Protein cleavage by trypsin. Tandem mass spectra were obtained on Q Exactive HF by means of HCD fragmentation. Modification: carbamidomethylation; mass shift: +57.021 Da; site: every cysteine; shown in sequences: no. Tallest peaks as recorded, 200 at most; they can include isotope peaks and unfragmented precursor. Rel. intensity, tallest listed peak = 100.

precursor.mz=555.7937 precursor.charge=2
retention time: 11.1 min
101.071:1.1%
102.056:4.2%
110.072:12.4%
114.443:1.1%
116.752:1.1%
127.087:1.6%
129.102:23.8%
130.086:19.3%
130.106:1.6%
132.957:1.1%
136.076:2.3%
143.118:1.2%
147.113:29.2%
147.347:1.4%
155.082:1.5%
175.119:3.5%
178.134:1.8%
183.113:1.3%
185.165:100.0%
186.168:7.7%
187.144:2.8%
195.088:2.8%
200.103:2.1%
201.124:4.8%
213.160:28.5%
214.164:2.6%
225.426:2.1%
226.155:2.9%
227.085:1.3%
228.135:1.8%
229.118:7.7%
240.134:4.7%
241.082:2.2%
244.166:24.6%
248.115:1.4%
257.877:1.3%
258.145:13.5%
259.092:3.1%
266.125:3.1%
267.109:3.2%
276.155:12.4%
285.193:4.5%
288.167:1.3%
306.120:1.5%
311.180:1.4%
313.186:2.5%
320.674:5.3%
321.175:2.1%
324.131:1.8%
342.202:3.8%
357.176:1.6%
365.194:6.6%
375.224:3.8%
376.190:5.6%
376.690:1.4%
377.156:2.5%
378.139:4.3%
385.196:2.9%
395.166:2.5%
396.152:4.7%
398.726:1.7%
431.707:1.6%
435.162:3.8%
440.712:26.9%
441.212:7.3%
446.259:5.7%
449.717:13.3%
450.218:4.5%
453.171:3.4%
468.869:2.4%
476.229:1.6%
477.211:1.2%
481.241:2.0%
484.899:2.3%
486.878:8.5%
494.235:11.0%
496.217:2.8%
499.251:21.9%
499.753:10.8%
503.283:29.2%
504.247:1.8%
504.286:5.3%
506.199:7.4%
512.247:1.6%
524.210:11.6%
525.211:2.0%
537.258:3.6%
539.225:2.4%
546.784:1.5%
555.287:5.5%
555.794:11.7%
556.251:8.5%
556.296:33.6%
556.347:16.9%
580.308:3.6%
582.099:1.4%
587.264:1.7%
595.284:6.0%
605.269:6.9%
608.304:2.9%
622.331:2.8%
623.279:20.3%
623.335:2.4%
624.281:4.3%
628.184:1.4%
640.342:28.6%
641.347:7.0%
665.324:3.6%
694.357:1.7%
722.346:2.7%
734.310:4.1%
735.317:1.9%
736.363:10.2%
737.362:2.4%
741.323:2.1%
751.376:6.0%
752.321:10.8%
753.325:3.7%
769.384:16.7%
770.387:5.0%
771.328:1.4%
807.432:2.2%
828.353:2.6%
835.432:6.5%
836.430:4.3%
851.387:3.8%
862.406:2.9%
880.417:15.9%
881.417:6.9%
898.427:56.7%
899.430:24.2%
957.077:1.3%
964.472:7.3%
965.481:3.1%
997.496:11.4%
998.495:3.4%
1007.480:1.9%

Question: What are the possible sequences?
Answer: LVEEHGAVEK (99%)

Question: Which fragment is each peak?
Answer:
* 102.056 = Imm-E
* 110.072 = Imm-H
* 129.102 = y1-H2O
* 130.086 = y1-NH3
* 130.106 = y1-H2O M+1
* 147.113 = y1
* 185.165 = a2
* 186.168 = a2 M+1
* 195.088 = int(HG)
* 201.124 = int(VE-CO)
* 213.160 = b2
* 214.164 = b2 M+1
* 228.135 = int(GAV)
* 229.118 = int(VE)
* 241.082 = int(EE-H2O)
* 258.145 = y2-H2O
* 259.092 = int(EE)
* 266.125 = int(HGA)
* 267.109 = int(EH)
* 276.155 = y2
* 306.120 = int(EHG-H2O)
* 320.674 = y6++
* 321.175 = y6++ M+1
* 324.131 = int(EHG)
* 342.202 = b3
* 357.176 = int(GAVE)
* 365.194 = int(HGAV)
* 375.224 = y3
* 376.190 = y7-H2O++
* 376.690 = y7-H2O++ M+1
* 378.139 = int(EEH-H2O)
* 385.196 = y7++
* 395.166 = int(EHGA)
* 396.152 = int(EEH)
* 440.712 = y8-H2O++
* 441.212 = y8-H2O++ M+1
* 446.259 = y4
* 449.717 = y8++
* 450.218 = y8++ M+1
* 453.171 = int(EEHG)
* 499.251 = y9++
* 499.753 = y9++ M+1
* 503.283 = y5
* 504.286 = y5 M+1
* 546.784 = prec-H2O++
* 555.794 = prec++
* 580.308 = a5
* 608.304 = b5
* 622.331 = y6-H2O
* 640.342 = y6
* 641.347 = y6 M+1
* 665.324 = b6
* 736.363 = b7
* 737.362 = b7 M+1
* 751.376 = y7-H2O
* 769.384 = y7
* 770.387 = y7 M+1
* 807.432 = a8
* 835.432 = b8
* 836.430 = b8 M+1
* 880.417 = y8-H2O
* 881.417 = y8-H2O M+1
* 898.427 = y8
* 899.430 = y8 M+1
* 964.472 = b9
* 965.481 = b9 M+1
* 997.496 = y9
* 998.495 = y9 M+1